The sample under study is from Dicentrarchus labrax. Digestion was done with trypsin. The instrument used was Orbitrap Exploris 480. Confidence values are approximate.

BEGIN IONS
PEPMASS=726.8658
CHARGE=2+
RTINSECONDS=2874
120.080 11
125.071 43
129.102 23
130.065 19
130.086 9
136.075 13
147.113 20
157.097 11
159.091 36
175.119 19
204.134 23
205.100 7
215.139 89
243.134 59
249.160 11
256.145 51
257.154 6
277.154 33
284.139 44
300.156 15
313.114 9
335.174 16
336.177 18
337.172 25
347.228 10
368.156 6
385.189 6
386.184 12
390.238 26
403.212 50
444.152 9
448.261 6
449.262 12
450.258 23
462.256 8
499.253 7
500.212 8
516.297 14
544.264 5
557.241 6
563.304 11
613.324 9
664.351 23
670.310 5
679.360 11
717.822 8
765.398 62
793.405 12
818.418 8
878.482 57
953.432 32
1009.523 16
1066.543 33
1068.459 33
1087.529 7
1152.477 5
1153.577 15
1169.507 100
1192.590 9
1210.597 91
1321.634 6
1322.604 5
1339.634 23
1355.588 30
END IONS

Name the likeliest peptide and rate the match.
IEGSGMLTTTDSIK
Match confidence: 0.99

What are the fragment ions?
147.113 is y1+, 347.228 is y3+, 462.256 is y4+, 563.304 is y5+, 664.351 is y6+, 765.398 is y7+, 878.482 is y8+, 1009.523 is y9+, 1066.543 is y10+, 1153.577 is y11+, 1210.597 is y12+, 1339.634 is y13+, 243.134 is b2+, 300.156 is b3+, 129.102 is y1-H2O+, 130.086 is y1-NH3+, 1192.590 is y12-H2O+, 1321.634 is y13-H2O+, 1322.604 is y13-NH3+, 557.241 is b6-H2O+, 215.139 is a2+

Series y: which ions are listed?
y1, y3, y4, y5, y6, y7, y8, y9, y10, y11, y12 and y13.

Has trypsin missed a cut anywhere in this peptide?
Zero.

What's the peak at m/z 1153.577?
Ion y11+ is the peak at m/z 1153.577: the last 11 residues (SGMLTTTDSIK), charge 1+.

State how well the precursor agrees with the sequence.
The calculated m/z equals 726.8662; accordingly, the error equals -0.5 ppm.